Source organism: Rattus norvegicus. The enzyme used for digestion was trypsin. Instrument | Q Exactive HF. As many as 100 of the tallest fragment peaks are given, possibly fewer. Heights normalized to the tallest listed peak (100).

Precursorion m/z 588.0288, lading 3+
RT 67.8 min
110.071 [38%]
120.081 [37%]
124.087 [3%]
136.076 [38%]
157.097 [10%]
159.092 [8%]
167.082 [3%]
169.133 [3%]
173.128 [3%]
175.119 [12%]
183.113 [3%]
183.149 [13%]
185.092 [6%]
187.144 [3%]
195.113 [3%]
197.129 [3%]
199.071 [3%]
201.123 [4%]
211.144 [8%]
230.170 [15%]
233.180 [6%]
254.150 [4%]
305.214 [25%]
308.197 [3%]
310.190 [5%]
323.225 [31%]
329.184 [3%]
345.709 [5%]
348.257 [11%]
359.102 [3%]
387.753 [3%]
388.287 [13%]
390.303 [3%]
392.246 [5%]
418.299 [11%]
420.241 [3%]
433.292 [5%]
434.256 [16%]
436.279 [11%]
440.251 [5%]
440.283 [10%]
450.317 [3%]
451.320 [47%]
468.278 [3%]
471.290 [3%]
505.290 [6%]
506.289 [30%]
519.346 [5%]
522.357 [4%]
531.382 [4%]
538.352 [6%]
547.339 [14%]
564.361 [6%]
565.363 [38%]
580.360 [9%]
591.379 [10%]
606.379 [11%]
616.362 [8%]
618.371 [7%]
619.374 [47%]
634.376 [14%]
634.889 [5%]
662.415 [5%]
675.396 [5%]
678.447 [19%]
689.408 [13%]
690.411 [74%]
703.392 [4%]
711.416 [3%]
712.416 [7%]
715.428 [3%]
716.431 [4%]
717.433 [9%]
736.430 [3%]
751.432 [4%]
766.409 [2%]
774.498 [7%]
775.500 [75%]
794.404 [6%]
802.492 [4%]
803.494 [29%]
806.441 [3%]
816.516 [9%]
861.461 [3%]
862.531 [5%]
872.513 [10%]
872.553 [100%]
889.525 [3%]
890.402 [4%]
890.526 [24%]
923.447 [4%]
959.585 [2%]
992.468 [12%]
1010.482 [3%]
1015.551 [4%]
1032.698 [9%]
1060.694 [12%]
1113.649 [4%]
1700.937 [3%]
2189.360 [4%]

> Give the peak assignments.
451.320 y1, 565.363 y2, 678.447 y3, 775.500 y4, 872.553 y5, 959.585 y6, 392.246 b1, 506.289 b2, 619.374 b3, 690.411 b4, 803.494 b5, 890.526 b6, 471.290 y6-H2O++, 872.513 b6-H2O, 591.379 a3, 662.415 a4, 862.531 a6, 157.097 int SP-CO, 167.082 int SP-H2O, 173.128 int LS-CO, 183.113 int LS-H2O, 183.149 int PL-CO, 185.092 int SP, 195.113 int PP, 201.123 int LS, 211.144 int PL, 308.197 int PPL, 305.214 whole tag

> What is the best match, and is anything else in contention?
(tmtpro)-SNLALSPPLNK(tmtpro) [confident, 99%]

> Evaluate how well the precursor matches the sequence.
Taking 588.0288 as the calculated m/z, the error equals 0.0 ppm.